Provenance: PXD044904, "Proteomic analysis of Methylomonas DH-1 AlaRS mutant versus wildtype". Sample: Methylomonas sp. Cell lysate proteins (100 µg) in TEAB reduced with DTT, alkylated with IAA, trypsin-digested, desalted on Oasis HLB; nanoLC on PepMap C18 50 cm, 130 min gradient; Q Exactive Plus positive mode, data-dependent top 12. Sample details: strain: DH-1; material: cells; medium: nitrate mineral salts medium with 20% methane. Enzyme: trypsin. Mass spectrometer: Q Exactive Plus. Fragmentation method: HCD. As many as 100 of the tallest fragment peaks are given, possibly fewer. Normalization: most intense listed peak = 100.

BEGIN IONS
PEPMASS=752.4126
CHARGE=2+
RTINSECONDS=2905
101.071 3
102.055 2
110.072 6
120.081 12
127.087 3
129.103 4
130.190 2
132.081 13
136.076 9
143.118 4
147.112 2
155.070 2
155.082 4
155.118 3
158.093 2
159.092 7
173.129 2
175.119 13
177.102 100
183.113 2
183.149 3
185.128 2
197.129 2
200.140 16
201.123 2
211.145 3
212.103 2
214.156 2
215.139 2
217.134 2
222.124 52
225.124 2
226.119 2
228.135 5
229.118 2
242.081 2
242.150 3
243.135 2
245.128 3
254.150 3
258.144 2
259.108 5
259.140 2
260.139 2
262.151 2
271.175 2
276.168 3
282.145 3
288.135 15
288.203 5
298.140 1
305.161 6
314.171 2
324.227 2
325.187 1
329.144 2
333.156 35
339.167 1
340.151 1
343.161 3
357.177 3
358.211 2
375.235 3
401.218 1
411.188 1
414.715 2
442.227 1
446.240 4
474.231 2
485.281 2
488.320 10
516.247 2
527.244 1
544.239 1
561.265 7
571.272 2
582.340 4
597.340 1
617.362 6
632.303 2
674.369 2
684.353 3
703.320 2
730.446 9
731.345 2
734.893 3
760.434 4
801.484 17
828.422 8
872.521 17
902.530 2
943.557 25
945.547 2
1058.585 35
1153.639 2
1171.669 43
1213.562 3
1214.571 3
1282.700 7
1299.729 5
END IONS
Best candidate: [Carbamidomethyl]-FQLDAAALELVTR
Conf.: fairly confident
Monoisotopic mass: 1502.8093 Da
Bonds covered: 12 of 12
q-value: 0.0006
Precursor neutral mass: 1502.811 Da
Residues the ladder does not order: none
Explained peaks: imm(Q) (101.071); imm(E) (102.055); imm(F) (120.081); y1-NH3 (158.093); internal-VT-CO (173.129); y1 (175.119); a1 (177.102); internal-VT-H2O (183.113); internal-AL (185.128); internal-VT (201.123); internal-QL-CO (214.156); internal-LE-CO (215.139); internal-LE-H2O (225.124); internal-LD (229.118); internal-QL (242.150); internal-LE (243.135); y2-NH3 (259.140); y2 (276.168); a2 (305.161); internal-ALE (314.171); internal-DAAA (329.144); b2 (333.156); internal-QLD (357.177); y3-NH3 (358.211); y3 (375.235); b3 (446.240); y4 (488.320); b4-NH3 (544.239); b4 (561.265); y5 (617.362); b5 (632.303); y6 (730.446); y7 (801.484); y8 (872.521); y9 (943.557); y10 (1058.585); y11 (1171.669); y12-NH3 (1282.700); y12 (1299.729)